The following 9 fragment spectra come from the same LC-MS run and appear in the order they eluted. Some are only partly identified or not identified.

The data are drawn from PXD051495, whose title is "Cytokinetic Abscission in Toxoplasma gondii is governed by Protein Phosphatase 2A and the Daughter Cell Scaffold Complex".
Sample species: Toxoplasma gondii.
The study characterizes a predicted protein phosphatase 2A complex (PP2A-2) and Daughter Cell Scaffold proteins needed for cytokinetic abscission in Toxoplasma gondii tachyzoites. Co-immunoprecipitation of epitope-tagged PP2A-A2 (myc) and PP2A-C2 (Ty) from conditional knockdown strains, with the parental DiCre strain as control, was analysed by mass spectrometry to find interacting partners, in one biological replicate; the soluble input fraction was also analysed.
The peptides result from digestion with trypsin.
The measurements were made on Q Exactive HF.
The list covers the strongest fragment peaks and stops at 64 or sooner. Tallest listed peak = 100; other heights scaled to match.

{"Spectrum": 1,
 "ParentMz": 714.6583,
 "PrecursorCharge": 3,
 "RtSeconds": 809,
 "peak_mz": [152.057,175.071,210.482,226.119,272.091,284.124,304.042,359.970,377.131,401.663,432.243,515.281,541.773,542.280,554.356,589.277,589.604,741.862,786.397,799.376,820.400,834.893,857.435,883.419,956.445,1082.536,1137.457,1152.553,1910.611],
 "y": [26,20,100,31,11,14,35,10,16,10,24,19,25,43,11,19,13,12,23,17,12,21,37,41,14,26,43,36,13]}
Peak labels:
175.07 → b2
284.12 → int(PAD)
377.13 → b4
432.24 → y4
741.86 → y15^2
799.38 → y16^2
834.89 → y17^2
883.42 → y18^2
956.45 → y9
1152.55 → y11
Top hit: SSDSPADGATTPVHGDSQPTSK 0.90

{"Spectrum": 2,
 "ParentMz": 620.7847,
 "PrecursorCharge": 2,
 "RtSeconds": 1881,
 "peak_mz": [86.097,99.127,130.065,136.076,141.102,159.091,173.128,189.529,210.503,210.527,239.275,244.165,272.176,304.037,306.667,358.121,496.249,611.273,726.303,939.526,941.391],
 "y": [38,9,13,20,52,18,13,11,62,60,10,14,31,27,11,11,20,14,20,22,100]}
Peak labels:
86.10 → L/I immonium
136.08 → Y immonium
159.09 → W immonium
272.18 → a2
496.25 → y4
611.27 → y5
726.30 → y6
941.39 → y8
Top hit: LWSQDDYASR 0.90

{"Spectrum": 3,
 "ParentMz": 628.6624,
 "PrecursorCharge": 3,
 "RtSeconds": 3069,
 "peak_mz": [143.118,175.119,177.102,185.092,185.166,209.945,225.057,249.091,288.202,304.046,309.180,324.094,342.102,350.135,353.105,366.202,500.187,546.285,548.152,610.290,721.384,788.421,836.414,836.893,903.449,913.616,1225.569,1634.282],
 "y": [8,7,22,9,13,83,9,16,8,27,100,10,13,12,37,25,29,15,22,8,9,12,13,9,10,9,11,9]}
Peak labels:
175.12 → y1
185.17 → a2
288.20 → y2
546.29 → y4
788.42 → y6
836.41 → y14^2
903.45 → y7
Top hit: LVDRPGLTEDEIEEIR 0.90

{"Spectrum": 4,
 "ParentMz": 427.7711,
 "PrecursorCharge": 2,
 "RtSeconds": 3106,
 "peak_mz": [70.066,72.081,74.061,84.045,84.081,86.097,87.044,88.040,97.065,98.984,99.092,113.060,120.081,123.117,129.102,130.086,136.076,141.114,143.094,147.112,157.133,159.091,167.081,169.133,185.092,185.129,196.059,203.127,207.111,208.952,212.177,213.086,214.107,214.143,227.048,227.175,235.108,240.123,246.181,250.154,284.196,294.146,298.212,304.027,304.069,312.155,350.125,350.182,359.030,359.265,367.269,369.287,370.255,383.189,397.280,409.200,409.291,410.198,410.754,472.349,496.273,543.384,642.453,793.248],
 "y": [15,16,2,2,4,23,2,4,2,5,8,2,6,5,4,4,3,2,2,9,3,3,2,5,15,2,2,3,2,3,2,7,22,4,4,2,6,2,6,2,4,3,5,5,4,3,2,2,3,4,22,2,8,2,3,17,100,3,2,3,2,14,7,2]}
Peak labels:
70.07 → P immonium
72.08 → V immonium
84.08 → K-NH3 immonium
86.10 → L/I immonium
88.04 → a1
129.10 → y1-H2O
130.09 → y1-NH3
147.11 → y1
185.09 → a2
213.09 → b2
246.18 → y2
284.20 → int(VAL)
294.15 → b3-H2O
298.21 → int(ALL)
312.16 → b3
359.27 → y3
370.26 → y7^2
383.19 → b4
397.28 → int(VALL)
472.35 → y4
496.27 → b5
543.38 → y5
642.45 → y6
Top hit: DPVALLVK 0.99

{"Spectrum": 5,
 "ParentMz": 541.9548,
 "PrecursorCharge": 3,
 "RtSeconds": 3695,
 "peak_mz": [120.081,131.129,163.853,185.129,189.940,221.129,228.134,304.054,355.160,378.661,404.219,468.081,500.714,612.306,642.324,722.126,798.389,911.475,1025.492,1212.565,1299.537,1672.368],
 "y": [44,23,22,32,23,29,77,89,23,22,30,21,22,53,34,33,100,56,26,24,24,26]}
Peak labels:
185.13 → int(IA)
228.13 → b3
404.22 → y4
612.31 → y6
642.32 → y12^2
798.39 → y7
911.48 → y8
Top hit: AGVIAATELWAHAADK 0.90

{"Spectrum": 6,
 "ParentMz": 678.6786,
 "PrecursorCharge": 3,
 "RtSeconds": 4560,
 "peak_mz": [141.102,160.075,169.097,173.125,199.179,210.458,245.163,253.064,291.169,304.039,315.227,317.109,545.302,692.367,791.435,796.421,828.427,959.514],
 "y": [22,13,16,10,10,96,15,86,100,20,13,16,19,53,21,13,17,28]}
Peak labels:
199.18 → a2
545.30 → y5
692.37 → y6
791.44 → y7
959.51 → y9
Top hit: LLDDM[Oxidation]QTLEPAVFSSVPR 0.60

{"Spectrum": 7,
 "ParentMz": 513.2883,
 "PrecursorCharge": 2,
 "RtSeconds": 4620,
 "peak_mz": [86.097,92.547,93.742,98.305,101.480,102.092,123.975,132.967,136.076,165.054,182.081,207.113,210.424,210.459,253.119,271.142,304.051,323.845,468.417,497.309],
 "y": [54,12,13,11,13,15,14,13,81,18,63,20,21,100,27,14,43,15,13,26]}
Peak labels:
86.10 → L/I immonium
136.08 → Y immonium
182.08 → y1
253.12 → y2
271.14 → int(AAQ)
497.31 → b5
Top hit: IAAQLLYAY 0.90

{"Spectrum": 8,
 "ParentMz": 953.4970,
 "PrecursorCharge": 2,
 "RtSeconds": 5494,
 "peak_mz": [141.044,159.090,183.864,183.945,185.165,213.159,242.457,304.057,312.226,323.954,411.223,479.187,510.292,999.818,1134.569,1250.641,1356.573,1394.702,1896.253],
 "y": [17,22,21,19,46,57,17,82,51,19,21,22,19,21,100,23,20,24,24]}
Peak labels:
185.17 → a2
213.16 → b2
312.23 → b3
1134.57 → y10
Top hit: LVVLSEMPAEFSVDELK 0.60

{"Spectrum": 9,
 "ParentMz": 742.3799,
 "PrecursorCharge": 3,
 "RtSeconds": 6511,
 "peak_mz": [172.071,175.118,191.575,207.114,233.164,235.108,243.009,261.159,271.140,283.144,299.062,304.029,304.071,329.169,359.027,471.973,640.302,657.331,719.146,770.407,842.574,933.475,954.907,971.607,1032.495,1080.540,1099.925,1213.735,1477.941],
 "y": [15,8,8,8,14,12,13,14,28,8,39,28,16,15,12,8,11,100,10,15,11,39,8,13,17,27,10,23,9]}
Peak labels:
175.12 → y1
207.11 → int(FS-CO)
233.16 → a2
235.11 → int(FS)
261.16 → b2
329.17 → y5^2
640.30 → y5-NH3
657.33 → y5
770.41 → y6
933.48 → y7
1032.50 → b10
1080.54 → y8
Top hit: LFSLGDDVNALFYLPEQQR 0.90